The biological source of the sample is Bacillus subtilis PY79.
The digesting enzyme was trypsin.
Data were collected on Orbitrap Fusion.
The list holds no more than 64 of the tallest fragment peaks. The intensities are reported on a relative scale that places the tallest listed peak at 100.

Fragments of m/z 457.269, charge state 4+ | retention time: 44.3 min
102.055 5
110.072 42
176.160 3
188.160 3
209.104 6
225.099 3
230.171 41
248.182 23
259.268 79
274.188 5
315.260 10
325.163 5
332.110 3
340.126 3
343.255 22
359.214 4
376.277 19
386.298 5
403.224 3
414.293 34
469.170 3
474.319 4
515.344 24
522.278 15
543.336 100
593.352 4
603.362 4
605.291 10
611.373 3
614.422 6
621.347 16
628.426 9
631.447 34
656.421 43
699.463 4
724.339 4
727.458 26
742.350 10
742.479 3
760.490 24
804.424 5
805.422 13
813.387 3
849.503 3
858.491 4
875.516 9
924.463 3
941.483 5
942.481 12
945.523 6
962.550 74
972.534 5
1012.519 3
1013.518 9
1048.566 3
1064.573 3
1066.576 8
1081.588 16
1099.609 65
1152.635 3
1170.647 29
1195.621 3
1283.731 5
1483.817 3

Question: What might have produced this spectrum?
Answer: (tmt)-LAELAHSDEVRK(tmt) (99%)

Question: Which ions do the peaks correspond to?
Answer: E immonium at 102.06 | H immonium at 110.07 | int AH at 209.10 | int HS at 225.10 | cleaved tag at 230.17 | a1 at 315.26 | int SDE at 332.11 | int HSD at 340.13 | b1 at 343.26 | y1 at 376.28 | a2 at 386.30 | b2 at 414.29 | int HSDE at 469.17 | a3 at 515.34 | b3 at 543.34 | y3-NH3 at 614.42 | a4 at 628.43 | y3 at 631.45 | b4 at 656.42 | a5 at 699.46 | b5 at 727.46 | y4-H2O at 742.48 | y4 at 760.49 | y5-NH3 at 858.49 | y5 at 875.52 | y6-NH3 at 945.52 | y6 at 962.55 | b8-H2O at 1048.57 | b8 at 1066.58 | y7 at 1099.61 | y8-H2O at 1152.64 | y8 at 1170.65 | b9 at 1195.62 | y9 at 1283.73 | y11 at 1483.82

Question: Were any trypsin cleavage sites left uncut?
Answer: The count is 1, after R11.